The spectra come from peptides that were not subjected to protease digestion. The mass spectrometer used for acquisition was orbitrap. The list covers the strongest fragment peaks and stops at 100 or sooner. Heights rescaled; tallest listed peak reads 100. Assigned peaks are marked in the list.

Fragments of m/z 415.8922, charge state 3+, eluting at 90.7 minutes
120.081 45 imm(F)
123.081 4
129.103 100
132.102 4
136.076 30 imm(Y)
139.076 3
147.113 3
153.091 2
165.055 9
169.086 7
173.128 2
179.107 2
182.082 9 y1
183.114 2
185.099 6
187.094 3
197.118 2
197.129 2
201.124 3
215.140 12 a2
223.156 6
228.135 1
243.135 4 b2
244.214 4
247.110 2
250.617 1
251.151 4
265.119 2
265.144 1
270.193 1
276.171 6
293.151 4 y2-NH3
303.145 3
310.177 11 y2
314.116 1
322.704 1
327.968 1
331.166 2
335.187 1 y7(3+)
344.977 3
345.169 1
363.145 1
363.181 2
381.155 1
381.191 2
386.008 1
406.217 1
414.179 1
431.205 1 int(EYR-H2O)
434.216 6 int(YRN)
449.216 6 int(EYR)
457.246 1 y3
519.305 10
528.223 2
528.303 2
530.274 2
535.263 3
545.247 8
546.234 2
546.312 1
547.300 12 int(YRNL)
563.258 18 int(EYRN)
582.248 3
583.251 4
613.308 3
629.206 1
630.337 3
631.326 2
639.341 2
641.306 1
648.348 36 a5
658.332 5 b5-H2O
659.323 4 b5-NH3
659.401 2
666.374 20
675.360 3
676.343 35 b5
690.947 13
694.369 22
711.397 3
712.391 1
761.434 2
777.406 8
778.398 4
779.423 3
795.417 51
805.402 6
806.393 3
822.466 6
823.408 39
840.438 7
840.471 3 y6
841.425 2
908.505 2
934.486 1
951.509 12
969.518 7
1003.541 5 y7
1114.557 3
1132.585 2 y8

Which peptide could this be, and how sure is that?
IEYRNLFKY (confidence 0.99)